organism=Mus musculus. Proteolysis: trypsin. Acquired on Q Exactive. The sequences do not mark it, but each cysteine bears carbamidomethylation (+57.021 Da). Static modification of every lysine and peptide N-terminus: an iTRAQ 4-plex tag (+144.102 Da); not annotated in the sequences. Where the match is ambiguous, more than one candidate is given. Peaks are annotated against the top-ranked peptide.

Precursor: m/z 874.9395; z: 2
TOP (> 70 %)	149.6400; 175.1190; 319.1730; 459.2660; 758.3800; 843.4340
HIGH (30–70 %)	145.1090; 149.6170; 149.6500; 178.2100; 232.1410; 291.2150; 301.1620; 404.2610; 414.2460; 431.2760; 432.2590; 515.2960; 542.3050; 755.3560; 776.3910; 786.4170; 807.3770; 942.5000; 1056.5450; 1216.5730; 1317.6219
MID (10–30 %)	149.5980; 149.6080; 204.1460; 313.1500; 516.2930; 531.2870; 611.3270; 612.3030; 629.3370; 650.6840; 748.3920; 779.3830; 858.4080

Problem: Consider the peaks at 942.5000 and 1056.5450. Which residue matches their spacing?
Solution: The gap comes to 114.0450. The residue that fits is asparagine (N), residue mass 114.0429.

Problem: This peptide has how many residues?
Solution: Peptide length = 15 residues.

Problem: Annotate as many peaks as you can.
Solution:
mz,ion
145.1090,intact tag
175.1190,y1
204.1460,a1
232.1410,b1
301.1620,b2-H2O
313.1500,internal PTN
319.1730,b2
404.2610,a3
414.2460,b3-H2O
432.2590,b3
515.2960,b4-H2O
531.2870,y4
779.3830,a6
786.4170,y7
807.3770,b6
843.4340,y8
942.5000,y9
1056.5450,y10
1216.5730,y11
1317.6219,y12

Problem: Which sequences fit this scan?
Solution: SSITCNVGGPTNLER - 99%

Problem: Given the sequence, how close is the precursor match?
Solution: Since the calculated m/z is 874.9395, the error works out to 0.0 ppm.